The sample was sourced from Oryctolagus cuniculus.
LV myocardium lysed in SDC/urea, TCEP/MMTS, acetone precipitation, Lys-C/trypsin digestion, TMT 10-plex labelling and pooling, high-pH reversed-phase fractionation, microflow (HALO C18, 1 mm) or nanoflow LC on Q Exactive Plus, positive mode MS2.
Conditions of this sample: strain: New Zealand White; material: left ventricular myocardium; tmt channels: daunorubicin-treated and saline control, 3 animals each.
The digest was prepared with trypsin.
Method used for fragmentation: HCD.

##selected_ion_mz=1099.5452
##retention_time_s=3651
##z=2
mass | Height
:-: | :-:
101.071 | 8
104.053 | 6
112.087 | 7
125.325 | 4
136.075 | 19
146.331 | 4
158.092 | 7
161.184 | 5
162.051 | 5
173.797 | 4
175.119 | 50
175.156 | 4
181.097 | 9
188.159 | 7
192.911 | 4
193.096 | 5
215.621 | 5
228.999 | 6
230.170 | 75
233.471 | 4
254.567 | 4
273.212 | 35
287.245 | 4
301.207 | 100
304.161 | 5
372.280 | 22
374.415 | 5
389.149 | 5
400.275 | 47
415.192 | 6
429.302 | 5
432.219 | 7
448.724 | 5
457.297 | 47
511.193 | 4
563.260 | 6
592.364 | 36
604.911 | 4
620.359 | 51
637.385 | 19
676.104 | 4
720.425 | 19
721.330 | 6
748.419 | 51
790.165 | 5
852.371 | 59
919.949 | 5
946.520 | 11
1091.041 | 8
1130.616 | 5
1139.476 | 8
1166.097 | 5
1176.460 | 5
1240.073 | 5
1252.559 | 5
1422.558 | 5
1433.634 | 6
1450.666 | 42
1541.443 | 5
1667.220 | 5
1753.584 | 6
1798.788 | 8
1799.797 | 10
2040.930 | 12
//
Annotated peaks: 175.119: y1 +R, 304.161: y2 +E, 432.219: y3 +Q, 563.260: y4 +M, 721.330: y6 +GT, 852.371: y7 +M, 1139.476: y10 +ATD, 1252.559: y11 +L, 1450.666: y13 +PT, 301.207: b1 +[TMT6plex]-A, 400.275: b2 +V, 457.297: b3 +G, 620.359: b4 +Y, 748.419: b5 +Q, 946.520: b7 +PT, 158.092: y1-NH3, 415.192: y3-NH3, 1433.634: y13-NH3, 273.212: a1, 372.280: a2, 429.302: a3, 592.364: a4, 720.425: a5, 389.149: MQE internal, 101.071: imm Q, 104.053: imm M, 112.087: imm R-NH3, 136.075: imm Y, 230.170: intact tag
Potential peptides:
* [TMT6plex]-AVGYQPTLATDMGTMQER | 99%
Mods: a TMT 6/10/11-plex tag on the N-terminus; Formula: C90[13C]4H153N24[15N]O31S2; Theoretical neutral mass: 2197.0710 Da; Precursor mass error: +2.2 ppm; Explained intensity: 79%; Cleavages seen: 13 of 17; Stretches of unproven order: P6-T7, A9-D11, G13-T14